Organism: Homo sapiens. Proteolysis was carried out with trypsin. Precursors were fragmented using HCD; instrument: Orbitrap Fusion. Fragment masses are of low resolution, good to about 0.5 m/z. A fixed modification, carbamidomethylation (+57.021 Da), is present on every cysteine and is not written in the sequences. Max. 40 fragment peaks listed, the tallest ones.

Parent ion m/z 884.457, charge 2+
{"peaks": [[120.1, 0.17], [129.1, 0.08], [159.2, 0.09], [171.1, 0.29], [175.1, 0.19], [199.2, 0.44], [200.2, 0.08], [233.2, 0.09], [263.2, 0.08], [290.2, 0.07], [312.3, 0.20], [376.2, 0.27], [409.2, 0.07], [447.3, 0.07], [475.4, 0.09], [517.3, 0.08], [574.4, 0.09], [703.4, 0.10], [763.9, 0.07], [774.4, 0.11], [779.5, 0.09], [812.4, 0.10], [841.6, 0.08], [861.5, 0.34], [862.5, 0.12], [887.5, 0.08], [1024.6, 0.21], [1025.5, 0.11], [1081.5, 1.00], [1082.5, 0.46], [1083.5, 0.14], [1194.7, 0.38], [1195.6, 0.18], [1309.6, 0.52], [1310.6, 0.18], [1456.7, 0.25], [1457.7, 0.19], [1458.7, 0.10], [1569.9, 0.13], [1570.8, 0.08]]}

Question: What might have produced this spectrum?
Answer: VVLFDIGYSAWNLDR
Match confidence: 99%

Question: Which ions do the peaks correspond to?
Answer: 120.1 [immonium F], 159.2 [immonium W], 171.1 [a2], 175.1 [y1], 199.2 [b2], 290.2 [y2], 312.3 [b3], 517.3 [y4], 574.4 [b5], 703.4 [y5], 774.4 [y6], 861.5 [y7], 862.5 [y7 M+1], 1024.6 [y8], 1025.5 [y8 M+1], 1081.5 [y9], 1082.5 [y9 M+1], 1194.7 [y10], 1195.6 [y10 M+1], 1309.6 [y11], 1310.6 [y11 M+1], 1456.7 [y12], 1457.7 [y12 M+1], 1569.9 [y13], 1570.8 [y13 M+1]

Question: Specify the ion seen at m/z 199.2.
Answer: Identity of m/z 199.2: b2 - the first 2 residues (VV), charge 1+.

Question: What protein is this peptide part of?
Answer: Glycogen [starch] synthase, liver (GYS2, P54840), residues 115 to 129.

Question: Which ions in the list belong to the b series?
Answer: b2, b3 and b5.